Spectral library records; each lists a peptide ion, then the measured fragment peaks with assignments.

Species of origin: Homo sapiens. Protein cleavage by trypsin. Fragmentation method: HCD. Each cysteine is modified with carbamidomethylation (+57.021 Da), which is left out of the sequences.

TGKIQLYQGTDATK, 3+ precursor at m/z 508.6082
[119.049,0.060]
[129.103,0.221] <y1-H2O>
[130.087,0.048] <y1-NH3>
[131.082,0.027] <a2>
[136.076,1.000] <imm Y>
[143.118,0.036]
[147.113,0.081] <y1>
[149.024,0.071]
[159.077,0.047] <b2>
[181.096,0.038]
[186.124,0.058] <int GK>
[204.135,0.062]
[242.150,0.106] <int IQ>
[248.161,0.107] <y2>
[249.160,0.156] <int LY-CO>
[277.155,0.058] <int LY>
[287.172,0.060] <b3>
[292.129,0.103] <int YQ>
[298.692,0.034]
[317.219,0.054]
[319.198,0.192] <y3>
[337.181,0.062]
[351.676,0.040] <y7-H2O++>
[355.233,0.060] <int IQL>
[380.228,0.044]
[382.247,0.052] <b4-H2O>
[384.152,0.028]
[385.134,0.055]
[386.696,0.030]
[388.738,0.063]
[398.205,0.057]
[400.256,0.075] <b4>
[405.212,0.036] <int QLY>
[428.179,0.039]
[434.227,0.061] <y4>
[446.190,0.031]
[448.941,0.043]
[450.237,0.030]
[456.174,0.039]
[480.282,0.053]
[493.282,0.028]
[510.302,0.051] <b5-H2O>
[511.288,0.118] <b5-NH3>
[518.301,0.030] <int IQLY>
[528.315,0.232] <b5>
[535.271,0.075] <y5>
[551.318,0.064]
[574.285,0.094] <y6-H2O>
[592.294,0.915] <y6>
[623.387,0.077] <b6-H2O>
[624.376,0.082] <b6-NH3>
[641.399,0.648] <b6>
[646.372,0.027]
[673.353,0.211]
[685.316,0.080]
[691.380,0.076]
[702.345,0.153] <y7-H2O>
[703.327,0.752] <y7-NH3>
[720.353,0.275] <y7>
[737.294,0.047]
[772.383,0.027]
[804.464,0.117] <b7>
[848.374,0.046]
[883.418,0.128] <y8>
Probability correct: 99%